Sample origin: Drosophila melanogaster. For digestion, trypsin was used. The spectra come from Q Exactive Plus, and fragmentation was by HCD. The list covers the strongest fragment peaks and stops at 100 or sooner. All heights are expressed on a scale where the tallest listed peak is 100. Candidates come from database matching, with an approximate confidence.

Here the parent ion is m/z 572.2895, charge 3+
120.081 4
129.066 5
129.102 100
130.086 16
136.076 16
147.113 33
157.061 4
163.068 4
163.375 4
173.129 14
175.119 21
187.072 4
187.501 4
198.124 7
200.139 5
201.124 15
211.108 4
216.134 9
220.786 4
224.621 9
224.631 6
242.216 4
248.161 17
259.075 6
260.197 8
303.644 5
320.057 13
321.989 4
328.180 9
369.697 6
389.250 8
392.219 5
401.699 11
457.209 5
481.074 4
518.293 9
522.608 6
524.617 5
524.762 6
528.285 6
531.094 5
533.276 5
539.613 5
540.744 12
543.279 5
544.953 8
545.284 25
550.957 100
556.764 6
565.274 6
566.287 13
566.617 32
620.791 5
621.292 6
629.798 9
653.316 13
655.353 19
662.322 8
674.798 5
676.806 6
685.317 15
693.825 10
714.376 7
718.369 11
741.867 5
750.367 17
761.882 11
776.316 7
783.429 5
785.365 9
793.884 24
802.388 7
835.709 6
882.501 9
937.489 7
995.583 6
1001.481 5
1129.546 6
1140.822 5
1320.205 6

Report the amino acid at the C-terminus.
Residue: arginine (R).

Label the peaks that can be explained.
y1 175.119
b2-H2O 198.124
b2 216.134
y5^2 328.180
y6-CH4SO^2 369.697
y3 389.250
y6^2 401.699
y7-NH3^2 457.209
y4 518.293
y9-CH4SO^2 533.276
prec-CH4SO^3 550.957
y9-NH3^2 556.764
y9^2 565.274
prec-H2O^3 566.287
prec-NH3^3 566.617
y10-H2O^2 620.791
y10-H2O^2 iso1 621.292
y10^2 629.798
y5 655.353
y11-NH3^2 685.317
y11^2 693.825
b6 714.376
y12-CH4SO^2 718.369
y12^2 750.367
y13-CH4SO^2 761.882
y6-NH3 785.365
y13^2 793.884
y6 802.388
y8-CH4SO 937.489
y8 1001.481
y9 1129.546

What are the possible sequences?
KSIQEQAQM(ox)HETLR
ID confidence: confident

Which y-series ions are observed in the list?
y1, y3, y4, y5, y6, y8, y9, y10, y11, y12 and y13.

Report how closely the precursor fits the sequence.
The deviation from the calculated m/z of 572.2895 is -0.1 ppm.